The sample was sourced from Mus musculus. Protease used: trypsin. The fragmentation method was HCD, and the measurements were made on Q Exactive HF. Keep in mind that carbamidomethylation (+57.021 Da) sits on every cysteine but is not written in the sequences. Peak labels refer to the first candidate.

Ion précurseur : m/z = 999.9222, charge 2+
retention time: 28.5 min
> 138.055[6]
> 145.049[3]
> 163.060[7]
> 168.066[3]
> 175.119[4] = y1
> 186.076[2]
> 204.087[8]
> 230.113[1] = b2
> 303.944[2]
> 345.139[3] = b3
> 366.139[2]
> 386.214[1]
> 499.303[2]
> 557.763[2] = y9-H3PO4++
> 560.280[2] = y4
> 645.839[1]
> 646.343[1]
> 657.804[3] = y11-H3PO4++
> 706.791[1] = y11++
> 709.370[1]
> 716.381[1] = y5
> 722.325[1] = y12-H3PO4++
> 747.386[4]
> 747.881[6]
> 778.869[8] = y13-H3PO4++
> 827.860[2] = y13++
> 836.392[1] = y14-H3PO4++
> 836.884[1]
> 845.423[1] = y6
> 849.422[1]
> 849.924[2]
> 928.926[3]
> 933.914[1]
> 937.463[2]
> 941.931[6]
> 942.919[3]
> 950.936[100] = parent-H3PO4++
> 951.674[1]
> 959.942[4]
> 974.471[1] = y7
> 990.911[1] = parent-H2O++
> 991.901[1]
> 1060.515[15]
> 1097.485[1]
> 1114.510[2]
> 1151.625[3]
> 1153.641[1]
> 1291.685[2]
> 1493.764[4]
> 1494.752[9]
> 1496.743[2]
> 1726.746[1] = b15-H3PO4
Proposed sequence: TQDIEAEAS[Phospho]EERQQER
Match probability: 0.95
Molecular formula: C75H124N25O37P | Precursor error: -1.5 ppm | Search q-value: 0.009 | Taxon: Mus musculus | Residues whose order the peaks leave open: T1-Q2, I4-E5, A6-S9, Q13-E15